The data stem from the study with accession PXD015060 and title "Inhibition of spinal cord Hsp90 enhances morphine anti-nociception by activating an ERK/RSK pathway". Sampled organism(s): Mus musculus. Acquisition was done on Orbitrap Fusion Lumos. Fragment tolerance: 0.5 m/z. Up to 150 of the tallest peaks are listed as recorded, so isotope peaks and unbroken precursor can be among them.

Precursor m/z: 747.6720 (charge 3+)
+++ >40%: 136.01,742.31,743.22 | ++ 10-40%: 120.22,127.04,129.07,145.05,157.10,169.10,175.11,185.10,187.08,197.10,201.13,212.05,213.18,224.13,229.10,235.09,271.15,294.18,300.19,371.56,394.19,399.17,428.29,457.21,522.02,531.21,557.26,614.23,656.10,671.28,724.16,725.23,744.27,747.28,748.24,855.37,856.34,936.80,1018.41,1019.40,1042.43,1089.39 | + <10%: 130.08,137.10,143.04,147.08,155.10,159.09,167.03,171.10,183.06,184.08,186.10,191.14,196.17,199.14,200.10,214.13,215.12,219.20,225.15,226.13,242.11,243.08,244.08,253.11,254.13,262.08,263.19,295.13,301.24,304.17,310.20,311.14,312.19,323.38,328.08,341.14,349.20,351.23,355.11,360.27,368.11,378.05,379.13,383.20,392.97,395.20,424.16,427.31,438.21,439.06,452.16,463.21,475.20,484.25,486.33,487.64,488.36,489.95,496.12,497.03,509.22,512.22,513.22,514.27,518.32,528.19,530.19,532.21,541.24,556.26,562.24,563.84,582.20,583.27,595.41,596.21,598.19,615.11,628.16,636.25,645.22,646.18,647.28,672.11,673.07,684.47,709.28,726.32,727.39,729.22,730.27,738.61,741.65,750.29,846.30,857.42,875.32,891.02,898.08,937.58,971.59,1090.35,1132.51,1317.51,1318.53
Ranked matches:
* GSS[+79.9663]GPPVYVDLAYIPNHCSGK: leaning
* GS[+79.9663]SGPPVYVDLAYIPNHCSGK: doubtful
Protein match: Microtubule-associated protein 1A (Map1a, Q9QYR6)
Position in protein: 2658-2678
Peak annotations under the best match: 127.04 is b2-H2O | 129.07 is y1-H2O | 136.01 is imm Y | 145.05 is b2 | 147.08 is y1 | 187.08 is y2-NH3 | 271.15 is b4-H3PO4 | 368.11 is b5-H3PO4 | 394.19 is y4 | 428.29 is y8++ | 513.22 is y5-H2O | 531.21 is y5 | 645.22 is y6 | 725.23 is y7-NH3 | 726.32 is y7-NH3 isotope | 742.31 is y7 | 743.22 is y7 isotope | 855.37 is y8 | 856.34 is y8 isotope | 875.32 is b17-H3PO4++ | 1018.41 is y9 | 1317.51 is y12 | 1318.53 is y12 isotope